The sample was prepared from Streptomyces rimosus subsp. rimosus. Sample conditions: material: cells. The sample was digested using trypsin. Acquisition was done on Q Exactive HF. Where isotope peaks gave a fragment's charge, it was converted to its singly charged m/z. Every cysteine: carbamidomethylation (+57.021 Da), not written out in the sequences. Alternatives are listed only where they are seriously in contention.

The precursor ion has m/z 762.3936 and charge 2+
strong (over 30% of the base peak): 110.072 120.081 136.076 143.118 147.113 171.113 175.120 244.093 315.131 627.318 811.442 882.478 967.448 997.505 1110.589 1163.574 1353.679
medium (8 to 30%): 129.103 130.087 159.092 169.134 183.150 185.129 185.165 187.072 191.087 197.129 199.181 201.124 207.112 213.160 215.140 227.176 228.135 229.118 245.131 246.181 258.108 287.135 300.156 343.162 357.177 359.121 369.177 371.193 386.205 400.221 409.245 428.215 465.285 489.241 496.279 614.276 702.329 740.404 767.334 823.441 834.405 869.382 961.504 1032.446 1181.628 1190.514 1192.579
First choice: VAGDALDAAIMSYVK, probability 99%
Modified residues: none
Calculated mass: 1522.7701 Da
Error: +1.7 ppm
Share of listed intensity explained: 58%
Bonds covered: 13 of 14
Protein's organism: Streptomyces rimosus
Precursor neutral mass: 1522.773 Da
Residues whose order the peaks leave open: V1-A2
Peak identities: 147.113 -> y_1 | 246.181 -> y_2 | 409.245 -> y_3 | 496.279 -> y_4 | 627.318 -> y_5 | 740.404 -> y_6 | 811.442 -> y_7 | 882.478 -> y_8 | 997.505 -> y_9 | 1110.589 -> y_10 | 1181.628 -> y_11 | 1353.679 -> y_13 | 171.113 -> b_2 | 228.135 -> b_3 | 343.162 -> b_4 | 129.103 -> y_1-H2O | 130.087 -> y_1-NH3 | 143.118 -> a_2 | 185.129 -> internal AL | 187.072 -> internal DA | 201.124 -> internal LD-CO | 229.118 -> internal LD | 244.093 -> internal AGD | 245.131 -> internal IM | 258.108 -> internal DAA | 300.156 -> internal DAL | 315.131 -> internal AGDA | 357.177 -> internal GDAL | 371.193 -> internal ALDA | 136.076 -> Y immonium